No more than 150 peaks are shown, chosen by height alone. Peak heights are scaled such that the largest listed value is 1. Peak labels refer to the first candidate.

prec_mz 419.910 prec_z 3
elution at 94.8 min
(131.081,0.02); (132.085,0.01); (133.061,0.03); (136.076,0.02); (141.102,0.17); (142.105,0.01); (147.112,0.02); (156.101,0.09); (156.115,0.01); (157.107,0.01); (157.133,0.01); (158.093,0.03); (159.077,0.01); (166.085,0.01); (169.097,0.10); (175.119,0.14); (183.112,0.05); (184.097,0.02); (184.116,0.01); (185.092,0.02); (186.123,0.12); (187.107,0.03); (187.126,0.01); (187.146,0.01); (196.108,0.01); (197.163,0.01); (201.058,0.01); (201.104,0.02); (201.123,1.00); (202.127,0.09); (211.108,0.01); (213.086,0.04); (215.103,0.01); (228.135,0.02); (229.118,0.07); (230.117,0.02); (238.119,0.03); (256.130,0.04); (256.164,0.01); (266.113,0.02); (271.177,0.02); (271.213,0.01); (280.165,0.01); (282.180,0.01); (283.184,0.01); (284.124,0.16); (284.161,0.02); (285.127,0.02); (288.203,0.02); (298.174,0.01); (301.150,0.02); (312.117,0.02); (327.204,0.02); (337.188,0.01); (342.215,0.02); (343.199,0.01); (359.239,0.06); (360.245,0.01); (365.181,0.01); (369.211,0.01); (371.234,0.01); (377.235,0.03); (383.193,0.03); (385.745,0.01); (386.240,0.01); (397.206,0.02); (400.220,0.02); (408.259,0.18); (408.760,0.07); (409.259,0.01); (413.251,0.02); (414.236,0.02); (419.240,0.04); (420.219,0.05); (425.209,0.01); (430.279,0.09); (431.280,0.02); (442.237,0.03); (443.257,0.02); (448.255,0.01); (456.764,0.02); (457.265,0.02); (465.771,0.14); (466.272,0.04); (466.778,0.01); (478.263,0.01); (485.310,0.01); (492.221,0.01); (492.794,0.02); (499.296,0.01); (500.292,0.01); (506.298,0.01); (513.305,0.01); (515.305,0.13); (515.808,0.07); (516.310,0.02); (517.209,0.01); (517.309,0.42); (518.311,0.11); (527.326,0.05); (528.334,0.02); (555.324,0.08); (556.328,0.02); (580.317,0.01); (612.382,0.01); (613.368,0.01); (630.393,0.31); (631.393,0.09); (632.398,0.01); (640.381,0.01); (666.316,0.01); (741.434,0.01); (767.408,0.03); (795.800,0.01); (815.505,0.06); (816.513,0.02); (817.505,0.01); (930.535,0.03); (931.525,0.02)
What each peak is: int(SA-CO) = 131.081, y1-H2O = 157.107, y1-NH3 = 158.093, int(SA) = 159.077, y1 = 175.119, int(VD-CO) = 187.107, a2 = 201.123, a2 M+1 = 202.127, b2-H2O = 211.108, int(VD) = 215.103, b2 = 229.118, int(AAL) = 256.164, y2-NH3 = 271.177, y2 = 288.203, int(DK[+57.0215]) = 301.150, y3-NH3 = 342.215, int(LSAA) = 343.199, y3 = 359.239, y3 M+1 = 360.245, int(K[+57.0215]LS) = 386.240, int(VDK[+57.0215]) = 400.220, y7 2+ = 408.259, y7 2+ M+1 = 408.760, y7 2+ M+2 = 409.259, y4-NH3 = 413.251, p-NH3 3+ = 414.236, y4 = 430.279, y4 M+1 = 431.280, y8-H2O 2+ = 456.764, y8-H2O 2+ M+1 = 457.265, y8 2+ = 465.771, y8 2+ M+1 = 466.272, y8 2+ M+2 = 466.778, y5-H2O = 499.296, y9-H2O 2+ = 506.298, int(IVDK[+57.0215]) = 513.305, y9 2+ = 515.305, y9 2+ M+1 = 515.808, y9 2+ M+2 = 516.310, y5 = 517.309, y5 M+1 = 518.311, y6-H2O = 612.382, y6-NH3 = 613.368, y6 = 630.393, y6 M+1 = 631.393, y6 M+2 = 632.398, y7 = 815.505, y7 M+1 = 816.513, y8 = 930.535
Best match: DIVDK[+57.0215]LSAALR (confidence 90%)
Modifications: carbamidomethylation on K5; Molecular formula: C54H96N16O18; Monoisotopic mass: 1256.7089 Da; Share of listed intensity explained: 66%; Bonds covered: 9 of 10; From protein: Extra-cytoplasmatic solute receptor (bug, Q1LFC4); Residues: 293-303

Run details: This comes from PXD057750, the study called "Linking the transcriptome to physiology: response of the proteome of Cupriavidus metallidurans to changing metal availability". Sampled organism(s): Cupriavidus metallidurans CH34. Sample conditions: medium: Tris-buffered mineral salt medium with sodium gluconate. The digest was prepared with trypsin. Instrument: Orbitrap Exploris 480 (fragmentation by HCD).